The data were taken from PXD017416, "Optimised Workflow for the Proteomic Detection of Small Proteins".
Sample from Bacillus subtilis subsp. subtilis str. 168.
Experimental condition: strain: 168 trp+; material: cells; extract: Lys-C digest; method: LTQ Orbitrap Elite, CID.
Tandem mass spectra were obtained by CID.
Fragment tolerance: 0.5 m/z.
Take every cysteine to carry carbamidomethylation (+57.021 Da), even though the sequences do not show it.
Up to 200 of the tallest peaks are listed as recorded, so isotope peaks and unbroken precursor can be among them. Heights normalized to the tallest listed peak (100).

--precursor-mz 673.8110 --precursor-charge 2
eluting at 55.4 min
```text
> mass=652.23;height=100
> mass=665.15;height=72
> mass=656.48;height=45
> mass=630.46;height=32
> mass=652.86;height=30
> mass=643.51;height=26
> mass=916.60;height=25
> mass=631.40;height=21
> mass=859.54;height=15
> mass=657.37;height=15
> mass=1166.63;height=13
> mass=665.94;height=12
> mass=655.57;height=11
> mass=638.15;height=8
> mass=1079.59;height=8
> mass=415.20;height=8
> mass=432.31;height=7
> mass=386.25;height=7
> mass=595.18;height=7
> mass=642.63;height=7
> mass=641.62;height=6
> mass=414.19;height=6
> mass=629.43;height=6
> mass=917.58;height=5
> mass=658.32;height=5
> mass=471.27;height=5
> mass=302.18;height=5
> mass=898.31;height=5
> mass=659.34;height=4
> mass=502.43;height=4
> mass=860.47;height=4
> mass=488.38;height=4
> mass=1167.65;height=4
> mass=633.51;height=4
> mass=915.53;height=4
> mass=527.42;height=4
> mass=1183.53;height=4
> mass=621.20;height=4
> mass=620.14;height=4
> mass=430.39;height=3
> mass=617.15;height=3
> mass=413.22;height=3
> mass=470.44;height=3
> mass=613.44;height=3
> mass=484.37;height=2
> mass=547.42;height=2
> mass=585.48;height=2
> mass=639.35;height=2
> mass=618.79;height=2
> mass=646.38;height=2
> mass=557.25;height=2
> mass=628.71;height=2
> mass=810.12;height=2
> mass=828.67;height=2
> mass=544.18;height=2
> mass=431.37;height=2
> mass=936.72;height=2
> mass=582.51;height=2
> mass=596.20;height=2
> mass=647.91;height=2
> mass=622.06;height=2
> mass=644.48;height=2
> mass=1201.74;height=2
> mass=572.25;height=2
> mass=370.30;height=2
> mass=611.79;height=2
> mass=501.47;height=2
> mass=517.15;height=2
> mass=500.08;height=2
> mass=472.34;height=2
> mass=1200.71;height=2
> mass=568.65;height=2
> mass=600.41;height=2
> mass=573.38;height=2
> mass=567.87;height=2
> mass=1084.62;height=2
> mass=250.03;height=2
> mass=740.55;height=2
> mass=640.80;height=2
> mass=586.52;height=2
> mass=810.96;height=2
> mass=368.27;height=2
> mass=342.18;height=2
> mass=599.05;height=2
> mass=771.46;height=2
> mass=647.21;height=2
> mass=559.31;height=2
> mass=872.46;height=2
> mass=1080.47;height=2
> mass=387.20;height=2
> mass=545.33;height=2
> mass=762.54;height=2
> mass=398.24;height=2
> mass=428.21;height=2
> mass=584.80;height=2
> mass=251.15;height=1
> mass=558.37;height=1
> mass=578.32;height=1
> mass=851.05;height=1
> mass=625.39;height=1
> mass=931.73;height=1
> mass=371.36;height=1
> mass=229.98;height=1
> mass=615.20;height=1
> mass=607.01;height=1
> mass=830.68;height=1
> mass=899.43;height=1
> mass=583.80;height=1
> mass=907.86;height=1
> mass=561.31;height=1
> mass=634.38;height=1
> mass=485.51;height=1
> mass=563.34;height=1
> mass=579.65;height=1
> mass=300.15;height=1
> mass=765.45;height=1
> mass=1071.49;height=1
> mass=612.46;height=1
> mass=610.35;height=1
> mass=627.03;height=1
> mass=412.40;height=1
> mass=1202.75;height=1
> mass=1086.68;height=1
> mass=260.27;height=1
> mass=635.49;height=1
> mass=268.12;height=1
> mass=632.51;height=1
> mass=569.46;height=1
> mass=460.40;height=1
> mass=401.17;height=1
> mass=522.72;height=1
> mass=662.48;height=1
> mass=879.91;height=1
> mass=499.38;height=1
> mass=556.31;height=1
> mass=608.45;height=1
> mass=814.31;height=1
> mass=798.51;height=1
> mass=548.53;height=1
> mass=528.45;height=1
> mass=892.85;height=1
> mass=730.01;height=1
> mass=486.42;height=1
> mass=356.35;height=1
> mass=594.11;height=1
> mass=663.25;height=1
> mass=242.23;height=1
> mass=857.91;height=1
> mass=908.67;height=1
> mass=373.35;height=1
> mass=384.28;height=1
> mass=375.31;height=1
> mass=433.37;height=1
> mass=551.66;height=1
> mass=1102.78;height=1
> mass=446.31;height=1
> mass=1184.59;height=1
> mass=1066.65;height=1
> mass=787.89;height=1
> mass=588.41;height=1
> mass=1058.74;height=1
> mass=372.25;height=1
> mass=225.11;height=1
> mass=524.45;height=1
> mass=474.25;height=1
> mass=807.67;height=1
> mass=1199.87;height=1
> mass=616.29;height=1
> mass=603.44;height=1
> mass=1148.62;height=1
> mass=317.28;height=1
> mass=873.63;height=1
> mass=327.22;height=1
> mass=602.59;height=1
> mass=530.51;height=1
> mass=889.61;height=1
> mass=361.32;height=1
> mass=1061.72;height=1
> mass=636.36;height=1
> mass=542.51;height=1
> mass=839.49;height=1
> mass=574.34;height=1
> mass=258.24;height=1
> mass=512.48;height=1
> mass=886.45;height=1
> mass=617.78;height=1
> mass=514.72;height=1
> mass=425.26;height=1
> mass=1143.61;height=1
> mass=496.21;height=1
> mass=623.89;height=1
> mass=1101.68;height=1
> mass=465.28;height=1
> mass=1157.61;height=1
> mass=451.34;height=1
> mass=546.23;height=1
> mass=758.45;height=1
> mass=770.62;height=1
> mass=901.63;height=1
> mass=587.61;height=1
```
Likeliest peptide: [+43.0058]-HSYGPSQDWVK
Posterior probability: 0.90
Chemical formula: C60H83N17O19 | Calculated mass: 1345.6051 Da | Mass error: +1.7 ppm | Explained intensity: 23% | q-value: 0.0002 | Protein match: GTP pyrophosphokinase (relA, O54408) | Taxon: Bacillus subtilis | Order not fixed by the main ion series: P5-Q7, W9-K11
Annotation: 413.22 b3-18; 430.39 y7^2; 432.31 y3; 433.37 y3 iso1; 488.38 b4; 547.42 y4; 548.53 y4 iso1; 665.15 prec-18^2; 859.54 y7; 860.47 y7 iso1; 898.31 b8-17; 899.43 b8-17 iso1; 915.53 b8; 916.60 y8; 917.58 y8 iso1; 1079.59 y9; 1080.47 y9 iso1; 1166.63 y10; 1167.65 y10 iso1; 1183.53 b10-17; 1184.59 b10-17 iso1